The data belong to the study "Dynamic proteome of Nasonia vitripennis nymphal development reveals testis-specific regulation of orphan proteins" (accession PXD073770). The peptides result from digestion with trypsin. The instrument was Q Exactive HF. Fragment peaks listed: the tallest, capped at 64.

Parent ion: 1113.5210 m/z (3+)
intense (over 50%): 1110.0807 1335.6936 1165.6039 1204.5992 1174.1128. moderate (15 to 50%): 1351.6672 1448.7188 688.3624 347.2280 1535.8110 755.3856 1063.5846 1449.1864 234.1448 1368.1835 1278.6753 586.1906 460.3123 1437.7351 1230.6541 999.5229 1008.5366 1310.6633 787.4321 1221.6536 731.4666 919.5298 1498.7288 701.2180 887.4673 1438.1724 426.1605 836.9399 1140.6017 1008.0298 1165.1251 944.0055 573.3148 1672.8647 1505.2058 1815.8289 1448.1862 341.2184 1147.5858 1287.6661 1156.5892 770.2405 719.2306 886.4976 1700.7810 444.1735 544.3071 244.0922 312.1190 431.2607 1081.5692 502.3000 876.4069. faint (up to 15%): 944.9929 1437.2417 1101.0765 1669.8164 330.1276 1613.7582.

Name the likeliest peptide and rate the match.
EAENC[+57.0215]DC[+57.0215]IQGFQLTHSLGGGTGSGMGTLLLSK 99%

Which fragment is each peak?
m/z 234.1448: y2
m/z 244.0922: int. EN
m/z 312.1190: b3-H2O
m/z 330.1276: b3
m/z 347.2280: y3
m/z 426.1605: b4-H2O
m/z 444.1735: b4
m/z 460.3123: y4
m/z 586.1906: b5-H2O
m/z 701.2180: b6-H2O
m/z 719.2306: b6
m/z 731.4666: y7
m/z 836.9399: y18^2
m/z 887.4673: y19^2
m/z 919.5298: y9
m/z 944.0055: y20^2
m/z 999.5229: y21-NH3^2
m/z 1008.0298: y21^2
m/z 1008.5366: y21^2 isotope
m/z 1063.5846: y11
m/z 1081.5692: y22^2
m/z 1101.0765: y23-H2O^2
m/z 1110.0807: y23^2
m/z 1165.6039: y24-NH3^2
m/z 1174.1128: y24^2
m/z 1221.6536: y13
m/z 1230.6541: y25^2
m/z 1278.6753: y14
m/z 1310.6633: y26^2
m/z 1335.6936: y15
m/z 1368.1835: y27^2
m/z 1448.1862: y28^2
m/z 1505.2058: y29^2
m/z 1535.8110: y17
m/z 1672.8647: y18
Looks chimeric with: IINADSDFFGNM[+15.9949]VVDAANAVK [z=2] - b3 341.2184, y4 431.2607, y5 502.3000, y7 688.3624, y8 787.4321, b8 876.4069, y9 886.4976, y11 1147.5858, y12 1204.5992, y13 1351.6672, y14 1498.7288, y15 1613.7582, y17 1815.8289